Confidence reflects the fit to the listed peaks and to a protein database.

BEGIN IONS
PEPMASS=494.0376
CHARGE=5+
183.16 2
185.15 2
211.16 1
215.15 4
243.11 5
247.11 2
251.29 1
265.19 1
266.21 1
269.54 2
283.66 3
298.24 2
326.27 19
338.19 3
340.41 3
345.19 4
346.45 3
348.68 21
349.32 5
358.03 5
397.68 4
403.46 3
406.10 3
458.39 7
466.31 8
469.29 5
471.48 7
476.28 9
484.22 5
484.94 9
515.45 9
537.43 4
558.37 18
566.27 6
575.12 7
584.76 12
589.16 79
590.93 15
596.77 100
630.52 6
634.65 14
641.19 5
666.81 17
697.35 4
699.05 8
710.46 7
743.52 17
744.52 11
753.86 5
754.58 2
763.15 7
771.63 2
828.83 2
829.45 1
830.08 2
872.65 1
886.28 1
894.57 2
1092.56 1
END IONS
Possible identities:
* ISHMPIDYIHVSMMDTHATTR(+10)	99%
PTMs: a heavy SILAC label on R21 | Molecular formula: C99[13C]6H166N26[15N]4O32S3 | Explained intensity: 44% | Bond coverage: 12 of 20 | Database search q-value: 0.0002
Ion assignments: 283.66 -> b5 2+, 298.24 -> y5 2+, 338.19 -> b3, 348.68 -> y6 2+, 458.39 -> y4, 469.29 -> b4, 537.43 -> y9 2+, 558.37 -> y14 3+, 566.27 -> b5, 596.77 -> y15 3+, 630.52 -> y11 2+, 634.65 -> y16 3+, 666.81 -> y17 3+, 697.35 -> b12 2+, 699.05 -> y12 2+, 763.15 -> b13 2+

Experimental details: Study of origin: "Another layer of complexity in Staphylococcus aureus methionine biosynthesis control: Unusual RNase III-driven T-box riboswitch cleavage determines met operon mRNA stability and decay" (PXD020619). Biological source: Staphylococcus aureus subsp. aureus str. Newman. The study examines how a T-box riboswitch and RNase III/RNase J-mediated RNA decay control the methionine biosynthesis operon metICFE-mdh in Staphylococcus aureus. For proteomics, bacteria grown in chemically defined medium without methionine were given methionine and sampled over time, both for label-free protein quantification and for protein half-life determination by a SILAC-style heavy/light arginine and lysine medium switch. Digest: trypsin. Fragment masses are of low resolution, good to about 0.5 m/z.